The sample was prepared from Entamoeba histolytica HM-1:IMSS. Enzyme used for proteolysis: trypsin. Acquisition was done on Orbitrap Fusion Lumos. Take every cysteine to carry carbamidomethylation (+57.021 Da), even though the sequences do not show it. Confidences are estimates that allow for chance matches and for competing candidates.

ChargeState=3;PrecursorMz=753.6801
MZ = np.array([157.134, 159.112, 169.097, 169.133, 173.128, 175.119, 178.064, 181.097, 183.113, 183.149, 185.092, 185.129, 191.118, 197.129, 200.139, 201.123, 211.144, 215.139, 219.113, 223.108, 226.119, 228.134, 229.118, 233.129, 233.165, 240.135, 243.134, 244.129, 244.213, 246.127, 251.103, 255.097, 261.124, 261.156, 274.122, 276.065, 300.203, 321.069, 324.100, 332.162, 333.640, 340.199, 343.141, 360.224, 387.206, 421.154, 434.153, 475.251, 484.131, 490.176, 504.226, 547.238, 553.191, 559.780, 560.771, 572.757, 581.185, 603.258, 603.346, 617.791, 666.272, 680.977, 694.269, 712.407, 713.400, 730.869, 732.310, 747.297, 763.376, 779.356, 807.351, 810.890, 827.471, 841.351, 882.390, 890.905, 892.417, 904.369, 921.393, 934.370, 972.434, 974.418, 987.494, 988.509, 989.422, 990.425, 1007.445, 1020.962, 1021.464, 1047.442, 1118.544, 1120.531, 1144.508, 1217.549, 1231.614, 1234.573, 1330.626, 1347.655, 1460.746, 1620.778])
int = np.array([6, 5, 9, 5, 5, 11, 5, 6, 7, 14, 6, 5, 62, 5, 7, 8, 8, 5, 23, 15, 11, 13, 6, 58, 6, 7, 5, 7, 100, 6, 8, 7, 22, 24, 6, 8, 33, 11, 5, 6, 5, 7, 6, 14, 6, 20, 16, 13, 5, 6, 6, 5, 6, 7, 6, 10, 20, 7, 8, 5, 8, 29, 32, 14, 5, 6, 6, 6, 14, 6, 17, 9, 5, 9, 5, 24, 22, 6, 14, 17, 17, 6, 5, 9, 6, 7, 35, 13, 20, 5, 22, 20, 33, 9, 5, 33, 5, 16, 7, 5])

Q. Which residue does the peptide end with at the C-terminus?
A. Lysine (K).

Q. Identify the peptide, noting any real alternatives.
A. FAPYCCLLNLDECKDVNK
Chance of being right: 99%

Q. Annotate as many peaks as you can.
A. 191.118 is a2+, 219.113 is b2+, 244.129 is y2-NH3+, 261.156 is y2+, 332.162 is internal-APY, 360.224 is y3+, 387.206 is internal-CLL, 421.154 is internal-PYC, 434.153 is internal-CCL, 475.251 is y4+, 484.131 is internal-YCC, 504.226 is y8++, 547.238 is internal-CCLL, 560.771 is y9++, 581.185 is internal-PYCC, 603.346 is y5+, 617.791 is y10++, 680.977 is y16+++, 694.269 is internal-PYCCL, 730.869 is y12++, 763.376 is y6+, 807.351 is internal-PYCCLL, 810.890 is y13++, 882.390 is y14-NH3++, 890.905 is y14++, 892.417 is y7+, 972.434 is y15++, 990.425 is y8-NH3+, 1007.445 is y8+, 1020.962 is y16++, 1021.464 is y16++ iso1, 1120.531 is y9+, 1217.549 is y10-NH3+, 1234.573 is y10+, 1330.626 is y11-NH3+, 1347.655 is y11+, 1460.746 is y12+, 1620.778 is y13+